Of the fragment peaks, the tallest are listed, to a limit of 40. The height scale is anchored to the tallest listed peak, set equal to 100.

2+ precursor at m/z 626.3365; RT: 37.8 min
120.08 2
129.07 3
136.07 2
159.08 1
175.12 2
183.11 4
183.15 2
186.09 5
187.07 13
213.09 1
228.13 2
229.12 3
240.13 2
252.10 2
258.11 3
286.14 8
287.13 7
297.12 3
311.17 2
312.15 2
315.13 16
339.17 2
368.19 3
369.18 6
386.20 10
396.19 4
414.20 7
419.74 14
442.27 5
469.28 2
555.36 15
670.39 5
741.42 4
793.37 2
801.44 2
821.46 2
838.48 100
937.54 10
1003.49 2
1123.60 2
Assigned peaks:
mz,ion
838.48,y8
315.13,b4
555.36,y5
419.74,y8^2
187.07,internal GE
937.54,y9
386.20,a5
286.14,internal GEV
414.20,b5
287.13,a4
670.39,y6
442.27,y4
186.09,b3
741.42,y7
396.19,b5-H2O
229.12,internal EV
258.11,internal AGE
297.12,b4-H2O
129.07,b2
175.12,y1
821.46,y8-NH3
1123.60,y11
469.28,y9^2
159.08,internal GE-CO
Match: GAGEVPADLGPLR - 0.99
Modifications: none
Theoretical neutral mass: 1250.6619 Da
Explained intensity: 87%
Bonds covered: 9 of 12
Order not fixed by the main ion series: G1-A2, G10-L12

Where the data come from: Experimental condition: run type: standard. The experiment used HCD for fragmentation. The peptides are synthetic standards.